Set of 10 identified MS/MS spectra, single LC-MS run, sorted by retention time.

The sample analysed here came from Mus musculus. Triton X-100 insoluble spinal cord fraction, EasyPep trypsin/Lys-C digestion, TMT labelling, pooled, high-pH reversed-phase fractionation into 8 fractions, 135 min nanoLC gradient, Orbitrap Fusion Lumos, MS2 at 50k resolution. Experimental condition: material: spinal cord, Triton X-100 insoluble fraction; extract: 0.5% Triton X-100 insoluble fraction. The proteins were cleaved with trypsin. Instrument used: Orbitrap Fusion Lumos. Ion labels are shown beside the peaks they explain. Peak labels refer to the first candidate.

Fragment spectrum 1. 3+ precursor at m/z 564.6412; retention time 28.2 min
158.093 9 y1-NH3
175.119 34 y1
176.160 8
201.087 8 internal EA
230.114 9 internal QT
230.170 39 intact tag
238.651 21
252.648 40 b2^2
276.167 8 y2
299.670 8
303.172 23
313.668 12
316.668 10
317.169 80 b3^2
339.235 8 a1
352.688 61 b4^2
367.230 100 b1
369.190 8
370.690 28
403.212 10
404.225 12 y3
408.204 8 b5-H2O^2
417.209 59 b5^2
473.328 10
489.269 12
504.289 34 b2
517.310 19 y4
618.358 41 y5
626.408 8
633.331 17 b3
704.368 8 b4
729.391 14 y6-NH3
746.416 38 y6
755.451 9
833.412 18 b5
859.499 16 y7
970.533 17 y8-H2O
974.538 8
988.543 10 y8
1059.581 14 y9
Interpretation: [TMT6plex]-HHEAEIQTLQTR
P(correct): 99%
Precursor mass error: +3.8 ppm

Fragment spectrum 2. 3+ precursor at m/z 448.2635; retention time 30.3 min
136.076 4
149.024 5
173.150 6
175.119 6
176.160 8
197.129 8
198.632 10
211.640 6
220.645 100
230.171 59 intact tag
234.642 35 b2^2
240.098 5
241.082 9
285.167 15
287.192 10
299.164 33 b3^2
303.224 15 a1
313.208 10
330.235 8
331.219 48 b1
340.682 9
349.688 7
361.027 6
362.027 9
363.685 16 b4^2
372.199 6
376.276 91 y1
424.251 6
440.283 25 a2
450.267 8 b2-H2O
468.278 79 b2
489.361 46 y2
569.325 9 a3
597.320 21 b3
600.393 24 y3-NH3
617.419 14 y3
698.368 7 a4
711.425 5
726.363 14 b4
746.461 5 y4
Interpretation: [TMT6plex]-THEEQLK[TMT6plex]
P(correct): 99%
Precursor mass error: +2.1 ppm
Species: Mus musculus

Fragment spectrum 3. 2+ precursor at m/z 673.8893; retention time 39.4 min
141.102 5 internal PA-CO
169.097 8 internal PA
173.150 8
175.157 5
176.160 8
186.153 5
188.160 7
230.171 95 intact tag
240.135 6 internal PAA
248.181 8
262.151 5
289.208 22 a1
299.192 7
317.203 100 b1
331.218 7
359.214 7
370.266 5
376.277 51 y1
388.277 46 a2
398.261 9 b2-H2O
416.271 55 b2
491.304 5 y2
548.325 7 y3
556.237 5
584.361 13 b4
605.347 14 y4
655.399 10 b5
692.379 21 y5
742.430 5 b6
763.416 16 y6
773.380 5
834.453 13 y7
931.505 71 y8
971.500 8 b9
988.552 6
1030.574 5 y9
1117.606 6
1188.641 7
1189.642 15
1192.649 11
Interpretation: [TMT6plex]-SVPAASGGDK[TMT6plex]
P(correct): 99%
Precursor mass error: +2.5 ppm
Species: Mus musculus

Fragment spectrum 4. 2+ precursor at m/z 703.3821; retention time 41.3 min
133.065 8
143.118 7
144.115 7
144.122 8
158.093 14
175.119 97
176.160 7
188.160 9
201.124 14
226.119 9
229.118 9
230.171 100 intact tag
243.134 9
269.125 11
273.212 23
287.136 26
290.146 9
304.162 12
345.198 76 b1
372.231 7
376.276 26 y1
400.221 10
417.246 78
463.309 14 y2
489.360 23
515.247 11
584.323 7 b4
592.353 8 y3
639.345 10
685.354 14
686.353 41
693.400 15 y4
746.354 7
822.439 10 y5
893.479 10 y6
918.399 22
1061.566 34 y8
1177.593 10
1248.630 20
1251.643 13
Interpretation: [TMT6plex]-DPAAETESK[TMT6plex]
P(correct): 99%
Precursor mass error: -0.4 ppm
Species: Mus musculus

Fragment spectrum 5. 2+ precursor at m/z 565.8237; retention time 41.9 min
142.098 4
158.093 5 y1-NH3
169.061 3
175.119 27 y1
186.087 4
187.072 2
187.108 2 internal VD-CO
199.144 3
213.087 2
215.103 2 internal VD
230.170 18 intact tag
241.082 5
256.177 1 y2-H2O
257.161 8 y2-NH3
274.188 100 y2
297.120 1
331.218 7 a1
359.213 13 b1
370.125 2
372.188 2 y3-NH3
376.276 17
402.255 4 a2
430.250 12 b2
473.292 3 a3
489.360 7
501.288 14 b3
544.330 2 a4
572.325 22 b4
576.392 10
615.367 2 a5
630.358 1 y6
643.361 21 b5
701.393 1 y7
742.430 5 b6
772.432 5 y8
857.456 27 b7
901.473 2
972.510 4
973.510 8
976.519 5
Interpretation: [TMT6plex]-EAAAAVDVR
P(correct): 99%
Precursor mass error: +3.0 ppm

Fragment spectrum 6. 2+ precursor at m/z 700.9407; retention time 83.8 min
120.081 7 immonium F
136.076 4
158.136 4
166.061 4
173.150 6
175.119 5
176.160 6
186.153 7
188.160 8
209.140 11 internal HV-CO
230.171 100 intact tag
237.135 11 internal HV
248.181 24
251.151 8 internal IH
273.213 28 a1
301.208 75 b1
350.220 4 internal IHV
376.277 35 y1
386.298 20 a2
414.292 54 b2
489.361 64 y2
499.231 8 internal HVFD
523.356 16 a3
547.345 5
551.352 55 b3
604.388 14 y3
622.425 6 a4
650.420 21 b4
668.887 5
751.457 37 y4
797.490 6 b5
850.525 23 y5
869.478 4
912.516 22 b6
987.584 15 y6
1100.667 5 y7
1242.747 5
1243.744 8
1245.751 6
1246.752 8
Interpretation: [TMT6plex]-AIHVFDLK[TMT6plex]
P(correct): 99%
Precursor mass error: +5.4 ppm
Species: Mus musculus

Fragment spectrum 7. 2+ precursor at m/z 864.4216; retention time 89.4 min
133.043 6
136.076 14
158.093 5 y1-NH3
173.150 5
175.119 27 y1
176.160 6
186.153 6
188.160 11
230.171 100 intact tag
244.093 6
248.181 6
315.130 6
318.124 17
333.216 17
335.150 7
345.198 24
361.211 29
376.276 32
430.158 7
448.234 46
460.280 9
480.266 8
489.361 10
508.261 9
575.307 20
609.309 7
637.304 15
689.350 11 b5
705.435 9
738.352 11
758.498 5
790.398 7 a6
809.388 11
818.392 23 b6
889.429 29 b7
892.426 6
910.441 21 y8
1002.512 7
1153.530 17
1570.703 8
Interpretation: [TMT6plex]-GM[Oxidation]PTGEAMVAFESR
P(correct): 90%
Precursor mass error: +3.8 ppm
Species: Mus musculus
Another precursor seems to contribute: [TMT6plex]-DYETATLSEIK[TMT6plex]/2 at m/z 864.48, with 376.276 [y1], 489.361 [y2], 508.261 [b2], 637.304 [b3], 705.435 [y4], 738.352 [b4], 809.388 [b5]

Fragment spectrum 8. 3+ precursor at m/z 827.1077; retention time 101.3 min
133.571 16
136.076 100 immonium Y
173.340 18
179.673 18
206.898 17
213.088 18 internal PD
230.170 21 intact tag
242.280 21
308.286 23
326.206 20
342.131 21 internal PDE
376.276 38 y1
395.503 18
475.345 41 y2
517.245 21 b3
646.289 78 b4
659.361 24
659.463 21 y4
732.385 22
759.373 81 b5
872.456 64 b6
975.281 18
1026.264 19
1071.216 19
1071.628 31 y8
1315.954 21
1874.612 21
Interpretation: [TMT6plex]-DGDEIIYQASSPDEAALVK[TMT6plex]
P(correct): 90%
Precursor mass error: +4.7 ppm
Species: Mus musculus

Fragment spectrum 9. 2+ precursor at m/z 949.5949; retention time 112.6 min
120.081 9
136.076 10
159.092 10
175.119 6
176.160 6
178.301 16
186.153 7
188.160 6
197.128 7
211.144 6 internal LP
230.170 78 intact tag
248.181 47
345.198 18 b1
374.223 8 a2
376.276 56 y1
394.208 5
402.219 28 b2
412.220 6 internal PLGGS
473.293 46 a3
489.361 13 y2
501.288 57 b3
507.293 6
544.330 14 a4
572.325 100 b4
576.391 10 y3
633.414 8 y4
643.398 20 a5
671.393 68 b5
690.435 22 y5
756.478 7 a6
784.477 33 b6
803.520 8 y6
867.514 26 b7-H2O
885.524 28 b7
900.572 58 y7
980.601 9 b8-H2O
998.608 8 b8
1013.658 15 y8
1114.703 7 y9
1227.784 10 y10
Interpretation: [TMT6plex]-DGVAVITLPLGGSIK[TMT6plex]
P(correct): 99%
Precursor mass error: +5.2 ppm
Species: Mus musculus

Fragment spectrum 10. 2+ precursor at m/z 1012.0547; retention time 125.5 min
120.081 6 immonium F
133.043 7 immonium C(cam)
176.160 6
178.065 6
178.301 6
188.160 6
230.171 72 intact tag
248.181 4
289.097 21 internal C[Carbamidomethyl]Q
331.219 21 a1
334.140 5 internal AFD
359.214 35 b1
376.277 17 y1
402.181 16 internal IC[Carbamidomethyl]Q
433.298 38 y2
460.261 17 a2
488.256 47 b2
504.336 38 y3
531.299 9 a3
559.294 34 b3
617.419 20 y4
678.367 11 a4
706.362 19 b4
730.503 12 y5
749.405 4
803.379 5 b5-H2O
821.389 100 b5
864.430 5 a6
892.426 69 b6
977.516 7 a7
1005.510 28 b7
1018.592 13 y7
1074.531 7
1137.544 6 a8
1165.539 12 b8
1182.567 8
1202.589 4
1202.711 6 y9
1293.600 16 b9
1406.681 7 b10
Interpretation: [TMT6plex]-EEAFDAIC[Carbamidomethyl]QLIAGK[TMT6plex]
P(correct): 99%
Precursor mass error: +4.3 ppm
Species: Mus musculus